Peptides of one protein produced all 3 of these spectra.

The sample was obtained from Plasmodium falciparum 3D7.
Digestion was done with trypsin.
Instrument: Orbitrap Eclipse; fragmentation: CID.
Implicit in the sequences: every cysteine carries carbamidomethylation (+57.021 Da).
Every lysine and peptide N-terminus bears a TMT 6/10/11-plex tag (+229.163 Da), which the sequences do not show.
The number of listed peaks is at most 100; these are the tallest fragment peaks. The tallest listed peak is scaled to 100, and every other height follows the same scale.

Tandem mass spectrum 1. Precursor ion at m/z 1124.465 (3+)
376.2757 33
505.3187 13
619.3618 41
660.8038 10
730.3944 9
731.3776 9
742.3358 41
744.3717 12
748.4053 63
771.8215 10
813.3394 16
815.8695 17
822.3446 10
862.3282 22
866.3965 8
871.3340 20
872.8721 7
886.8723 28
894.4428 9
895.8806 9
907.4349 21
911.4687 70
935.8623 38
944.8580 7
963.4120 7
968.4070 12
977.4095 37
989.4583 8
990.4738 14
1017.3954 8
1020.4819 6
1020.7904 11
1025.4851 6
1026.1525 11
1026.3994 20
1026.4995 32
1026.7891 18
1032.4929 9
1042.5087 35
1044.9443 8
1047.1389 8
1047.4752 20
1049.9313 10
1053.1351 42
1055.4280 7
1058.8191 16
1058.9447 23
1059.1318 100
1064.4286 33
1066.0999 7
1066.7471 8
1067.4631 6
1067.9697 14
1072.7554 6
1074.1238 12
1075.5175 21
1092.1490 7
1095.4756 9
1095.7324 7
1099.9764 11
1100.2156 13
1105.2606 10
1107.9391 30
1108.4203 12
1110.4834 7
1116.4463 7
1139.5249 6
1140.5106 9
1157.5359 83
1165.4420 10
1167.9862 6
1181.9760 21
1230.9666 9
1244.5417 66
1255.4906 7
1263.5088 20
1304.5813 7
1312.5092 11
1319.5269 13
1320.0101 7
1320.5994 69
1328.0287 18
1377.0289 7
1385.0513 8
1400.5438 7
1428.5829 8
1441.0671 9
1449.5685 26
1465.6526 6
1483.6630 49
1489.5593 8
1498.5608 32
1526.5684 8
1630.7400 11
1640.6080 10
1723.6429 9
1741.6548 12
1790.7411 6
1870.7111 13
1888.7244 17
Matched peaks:
* 376.2757 = y1
* 505.3187 = y2
* 619.3618 = y3
* 748.4053 = y4
* 911.4687 = y5
* 1042.5087 = y6
* 1157.5359 = y7
* 1320.5994 = y8
* 660.8038 = y8²⁺
* 1483.6630 = y9
* 742.3358 = y9²⁺
* 1630.7400 = y10
* 815.8695 = y10²⁺
* 866.3965 = y11²⁺
* 1064.4286 = y14²⁺
* 1400.5438 = y20²⁺
* 744.3717 = b5
* 907.4349 = b6
* 1244.5417 = b9
* 1526.5684 = b11
* 1640.6080 = b12
* 1741.6548 = b13
* 1888.7244 = b14
* 730.3944 = y4-H2O
* 731.3776 = y4-NH3
* 894.4428 = y5-NH3
* 1025.4851 = y6-NH3
* 1139.5249 = y7-H2O
* 1140.5106 = y7-NH3
* 1465.6526 = y9-H2O
* 1055.4280 = y14-H2O²⁺
* 990.4738 = b7-H3PO4
* 1428.5829 = b11-H3PO4
* 1723.6429 = b13-H2O
* 1790.7411 = b14-H3PO4
* 1870.7111 = b14-H2O
Best candidate: DINGDYT[Phospho]GVS[Phospho]DNTFYYDMYENEK [almost certain, 99%]

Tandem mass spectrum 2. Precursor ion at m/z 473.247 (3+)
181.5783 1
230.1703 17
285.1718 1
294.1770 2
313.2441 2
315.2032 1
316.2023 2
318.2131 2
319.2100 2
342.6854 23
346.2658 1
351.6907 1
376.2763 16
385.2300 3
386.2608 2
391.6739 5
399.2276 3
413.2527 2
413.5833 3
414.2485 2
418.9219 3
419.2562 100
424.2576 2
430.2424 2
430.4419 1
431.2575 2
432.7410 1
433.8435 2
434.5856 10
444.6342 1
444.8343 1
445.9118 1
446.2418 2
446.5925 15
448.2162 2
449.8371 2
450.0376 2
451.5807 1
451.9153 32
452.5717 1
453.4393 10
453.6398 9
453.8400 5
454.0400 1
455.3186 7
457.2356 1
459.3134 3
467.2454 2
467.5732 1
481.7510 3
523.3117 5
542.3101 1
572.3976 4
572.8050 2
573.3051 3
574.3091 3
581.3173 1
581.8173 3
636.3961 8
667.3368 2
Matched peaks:
* 376.2763 = y1
* 523.3117 = y2
* 636.3961 = y3
* 391.6739 = b4²⁺
* 448.2162 = b5²⁺
* 459.3134 = y2-CH4SO
* 572.3976 = y3-CH4SO
* 285.1718 = b3-H3PO4²⁺
* 342.6854 = b4-H3PO4²⁺
* 399.2276 = b5-H3PO4²⁺
* 451.9153 = precursor-CH4SO³⁺
* 467.2454 = precursor-H2O³⁺
* 467.5732 = precursor-NH3³⁺
* 230.1703 = tag ion
Best candidate: S[Phospho]RNDIM[Oxidation]K [almost certain, 99%]

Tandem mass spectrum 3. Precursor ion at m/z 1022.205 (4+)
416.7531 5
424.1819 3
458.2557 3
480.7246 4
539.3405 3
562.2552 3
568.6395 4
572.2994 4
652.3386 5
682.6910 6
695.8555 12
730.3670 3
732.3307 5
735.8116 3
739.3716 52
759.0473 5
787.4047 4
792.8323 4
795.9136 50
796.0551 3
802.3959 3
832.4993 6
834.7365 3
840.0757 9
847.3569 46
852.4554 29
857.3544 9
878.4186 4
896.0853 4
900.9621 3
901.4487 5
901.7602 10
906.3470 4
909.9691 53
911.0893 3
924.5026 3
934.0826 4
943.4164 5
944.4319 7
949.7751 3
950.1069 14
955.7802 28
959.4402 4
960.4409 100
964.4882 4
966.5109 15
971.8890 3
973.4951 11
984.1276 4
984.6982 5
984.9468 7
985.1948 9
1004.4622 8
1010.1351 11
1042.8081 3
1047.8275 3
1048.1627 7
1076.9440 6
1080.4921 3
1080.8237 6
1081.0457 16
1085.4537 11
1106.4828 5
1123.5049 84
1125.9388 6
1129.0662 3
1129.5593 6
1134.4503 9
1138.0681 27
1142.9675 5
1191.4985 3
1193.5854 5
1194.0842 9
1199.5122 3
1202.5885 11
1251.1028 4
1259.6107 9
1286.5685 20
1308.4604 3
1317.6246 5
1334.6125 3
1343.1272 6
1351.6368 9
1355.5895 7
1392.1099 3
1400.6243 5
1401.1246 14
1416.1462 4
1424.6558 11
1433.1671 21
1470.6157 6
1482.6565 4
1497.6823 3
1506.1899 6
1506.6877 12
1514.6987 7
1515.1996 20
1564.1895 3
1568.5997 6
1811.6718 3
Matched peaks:
* 539.3405 = y2
* 832.4993 = y4
* 416.7531 = y4²⁺
* 652.3386 = y8²⁺
* 695.8555 = y9²⁺
* 739.3716 = y10²⁺
* 795.9136 = y11²⁺
* 852.4554 = y12²⁺
* 568.6395 = y12³⁺
* 909.9691 = y13²⁺
* 966.5109 = y14²⁺
* 682.6910 = y15³⁺
* 1081.0457 = y16²⁺
* 1138.0681 = y17²⁺
* 759.0473 = y17³⁺
* 1202.5885 = y18²⁺
* 1259.6107 = y19²⁺
* 840.0757 = y19³⁺
* 878.4186 = y20³⁺
* 1400.6243 = y21²⁺
* 934.0826 = y21³⁺
* 1080.4921 = y24³⁺
* 458.2557 = b2
* 572.2994 = b3
* 732.3307 = b4
* 847.3569 = b5
* 960.4409 = b6
* 1123.5049 = b7
* 1286.5685 = b8
* 1568.5997 = b10
* 1811.6718 = b12
* 730.3670 = y10-H2O²⁺
* 787.4047 = y11-NH3²⁺
* 900.9621 = y13-H2O²⁺
* 901.4487 = y13-NH3²⁺
* 1129.0662 = y17-H2O²⁺
* 1129.5593 = y17-NH3²⁺
* 1193.5854 = y18-H2O²⁺
* 1194.0842 = y18-NH3²⁺
* 1251.1028 = y19-NH3²⁺
* 1351.6368 = y21-H3PO4²⁺
* 1392.1099 = y21-NH3²⁺
* 1433.1671 = y22-H3PO4²⁺
* 1514.6987 = y23-H3PO4²⁺
* 943.4164 = b6-NH3
* 1106.4828 = b7-NH3
* 1355.5895 = b9-H3PO4
* 1470.6157 = b10-H3PO4
* 1080.8237 = y24³⁺ isotope
* 1401.1246 = y21²⁺ isotope
* 1515.1996 = y23-H3PO4²⁺ isotope
Best candidate: NNNCDIYYS[Phospho]DNENDNLDIISSNQNDRHYK [almost certain, 99%]

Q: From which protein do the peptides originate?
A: Chorein N-terminal domain-containing protein (PF3D7_0522400, C0H4F8).